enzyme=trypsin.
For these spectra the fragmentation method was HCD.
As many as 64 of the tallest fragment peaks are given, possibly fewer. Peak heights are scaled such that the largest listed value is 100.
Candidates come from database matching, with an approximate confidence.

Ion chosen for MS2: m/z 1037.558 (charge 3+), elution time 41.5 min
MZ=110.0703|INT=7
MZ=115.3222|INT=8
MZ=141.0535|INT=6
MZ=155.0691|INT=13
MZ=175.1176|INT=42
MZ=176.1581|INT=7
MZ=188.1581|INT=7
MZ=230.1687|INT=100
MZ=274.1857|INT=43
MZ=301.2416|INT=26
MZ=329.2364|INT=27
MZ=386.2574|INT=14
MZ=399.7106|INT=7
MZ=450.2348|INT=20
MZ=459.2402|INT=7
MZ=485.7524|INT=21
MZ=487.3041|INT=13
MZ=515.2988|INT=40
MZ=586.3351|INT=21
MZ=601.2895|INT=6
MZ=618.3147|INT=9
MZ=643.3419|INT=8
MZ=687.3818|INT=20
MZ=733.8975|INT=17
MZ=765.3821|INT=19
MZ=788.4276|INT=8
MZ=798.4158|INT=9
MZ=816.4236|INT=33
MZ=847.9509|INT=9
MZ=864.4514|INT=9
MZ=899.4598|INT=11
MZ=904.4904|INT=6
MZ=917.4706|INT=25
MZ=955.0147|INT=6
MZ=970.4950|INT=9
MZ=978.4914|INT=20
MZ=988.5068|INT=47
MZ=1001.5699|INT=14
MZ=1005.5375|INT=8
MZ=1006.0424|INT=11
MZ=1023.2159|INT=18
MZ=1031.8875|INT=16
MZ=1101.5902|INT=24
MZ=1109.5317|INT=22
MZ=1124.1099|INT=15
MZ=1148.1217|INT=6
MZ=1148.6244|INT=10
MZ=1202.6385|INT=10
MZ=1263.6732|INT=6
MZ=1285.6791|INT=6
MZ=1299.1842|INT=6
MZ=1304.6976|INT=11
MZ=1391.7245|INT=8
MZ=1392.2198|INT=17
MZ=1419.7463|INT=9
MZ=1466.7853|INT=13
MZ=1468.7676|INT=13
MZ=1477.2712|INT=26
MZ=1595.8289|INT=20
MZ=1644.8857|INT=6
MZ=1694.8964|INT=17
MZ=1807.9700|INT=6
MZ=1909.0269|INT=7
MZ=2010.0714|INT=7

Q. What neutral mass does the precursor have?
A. 3109.652 Da, i.e. (m/z − 1.00728) × 3.

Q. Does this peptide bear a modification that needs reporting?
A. Yes, it has a TMT 6/10/11-plex tag on the N-terminus and a TMT 6/10/11-plex tag on K15.

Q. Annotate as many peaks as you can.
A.
175.1176: y1
274.1857: y2
618.3147: y5
765.3821: y6
864.4514: y7
978.4914: y8
1109.5317: y9
1466.7853: y10
733.8975: y10++
1595.8289: y11
798.4158: y11++
1694.8964: y12
847.9509: y12++
1807.9700: y13
904.4904: y13++
1909.0269: y14
955.0147: y14++
2010.0714: y15
1005.5375: y15++
1148.1217: y18++
1391.7245: y23++
329.2364: b1
386.2574: b2
515.2988: b3
586.3351: b4
687.3818: b5
816.4236: b6
917.4706: b7
988.5068: b8
1101.5902: b9
1202.6385: b10
1644.8857: b14
1001.5699: b15++
1124.1099: b17++
1468.7676: b23++
601.2895: y5-NH3
899.4598: b7-H2O
970.4950: b8-H2O
1285.6791: b11-H2O
301.2416: a1
487.3041: a3
788.4276: a6
1031.8875: parent-NH3+++
230.1687: tag ion
1006.0424: y15++ iso1
1148.6244: y18++ iso1
1392.2198: y23++ iso1

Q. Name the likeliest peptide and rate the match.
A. (tmt)-VGEATETALTTLVEK(tmt)MNVFNTEVR
Probability: 0.99
Competing matches: n/a